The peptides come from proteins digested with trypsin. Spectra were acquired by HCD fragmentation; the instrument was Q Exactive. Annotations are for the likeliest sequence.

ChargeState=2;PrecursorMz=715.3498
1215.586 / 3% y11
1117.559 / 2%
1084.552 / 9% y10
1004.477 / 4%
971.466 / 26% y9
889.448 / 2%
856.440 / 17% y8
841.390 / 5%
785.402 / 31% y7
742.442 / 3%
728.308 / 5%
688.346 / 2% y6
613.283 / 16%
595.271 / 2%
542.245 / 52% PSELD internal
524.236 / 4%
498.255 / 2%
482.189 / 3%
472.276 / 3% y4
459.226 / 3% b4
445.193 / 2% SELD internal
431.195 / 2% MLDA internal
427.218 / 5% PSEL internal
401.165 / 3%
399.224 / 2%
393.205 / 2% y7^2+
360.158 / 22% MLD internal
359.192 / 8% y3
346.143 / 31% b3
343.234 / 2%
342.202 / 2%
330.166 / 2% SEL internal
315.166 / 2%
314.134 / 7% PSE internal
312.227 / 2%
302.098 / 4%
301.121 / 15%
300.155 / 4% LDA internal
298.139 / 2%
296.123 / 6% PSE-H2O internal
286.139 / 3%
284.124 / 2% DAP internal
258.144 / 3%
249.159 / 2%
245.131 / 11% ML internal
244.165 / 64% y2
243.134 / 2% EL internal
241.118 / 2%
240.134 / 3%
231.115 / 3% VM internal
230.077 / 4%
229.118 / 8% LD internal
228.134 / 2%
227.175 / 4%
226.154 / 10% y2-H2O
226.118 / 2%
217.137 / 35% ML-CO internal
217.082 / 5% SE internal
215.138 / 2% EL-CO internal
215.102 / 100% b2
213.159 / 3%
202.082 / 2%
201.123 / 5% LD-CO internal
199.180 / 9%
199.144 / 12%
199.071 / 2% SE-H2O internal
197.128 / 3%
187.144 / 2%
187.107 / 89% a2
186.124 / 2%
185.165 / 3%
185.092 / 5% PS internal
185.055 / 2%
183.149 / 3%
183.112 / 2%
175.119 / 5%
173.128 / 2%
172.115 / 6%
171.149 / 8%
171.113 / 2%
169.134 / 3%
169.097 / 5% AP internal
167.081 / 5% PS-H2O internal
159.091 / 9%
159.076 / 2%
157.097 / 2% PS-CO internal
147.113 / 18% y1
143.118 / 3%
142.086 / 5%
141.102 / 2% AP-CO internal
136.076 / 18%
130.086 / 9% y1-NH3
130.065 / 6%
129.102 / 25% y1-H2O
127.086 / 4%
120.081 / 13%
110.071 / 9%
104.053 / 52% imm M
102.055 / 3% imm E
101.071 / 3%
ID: DVMLDAPSELDPK
Estimated confidence: 99%
Modifications: none; Molecular formula: C61H100N14O23S; Calculated monoisotopic mass: 1428.6806 Da; Error: +3.1 ppm; Explained intensity: 74%; Cleavages seen: 10 of 12; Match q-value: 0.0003